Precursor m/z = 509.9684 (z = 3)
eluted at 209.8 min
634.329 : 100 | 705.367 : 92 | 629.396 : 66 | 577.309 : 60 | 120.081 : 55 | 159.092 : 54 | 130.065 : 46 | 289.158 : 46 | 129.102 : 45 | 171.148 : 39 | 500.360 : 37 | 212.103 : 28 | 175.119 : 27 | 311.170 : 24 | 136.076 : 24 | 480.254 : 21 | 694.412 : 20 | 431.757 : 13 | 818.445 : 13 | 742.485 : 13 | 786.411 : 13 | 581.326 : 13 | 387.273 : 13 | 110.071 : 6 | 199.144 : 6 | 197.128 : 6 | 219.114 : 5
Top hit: KSVPTSWLELVIR - 90%
Modified residues: none
Elemental formula: C71H118N18O19
Theoretical neutral mass: 1526.8821 Da
Mass error: +0.9 ppm
Share of listed intensity explained: 25%
Backbone bonds with an ion: 5 of 12
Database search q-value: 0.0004
Protein match: Pseudouridine synthase (rluE, A0A140FWR7)
Location: 152-164
Organism: Pseudomonas putida
Precursor neutral mass: 1526.883 Da
Fragment matches:
175.119 y1
387.273 y3
500.360 y4
629.396 y5
742.485 y6
786.411 b7
159.092 Imm-W

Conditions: In terms of species, the sample is from Pseudomonas putida KT2440. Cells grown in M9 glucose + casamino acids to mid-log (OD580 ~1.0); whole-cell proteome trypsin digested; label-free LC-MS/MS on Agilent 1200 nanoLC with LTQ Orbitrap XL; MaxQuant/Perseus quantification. The sample: strain: PaW85 (KT2440 isogenic); material: whole cells; genotype: wild type; medium: M9 glucose + casamino acids; time: mid-log phase. Digestion of the proteins employed trypsin. The experiment used LTQ Orbitrap XL as its mass spectrometer.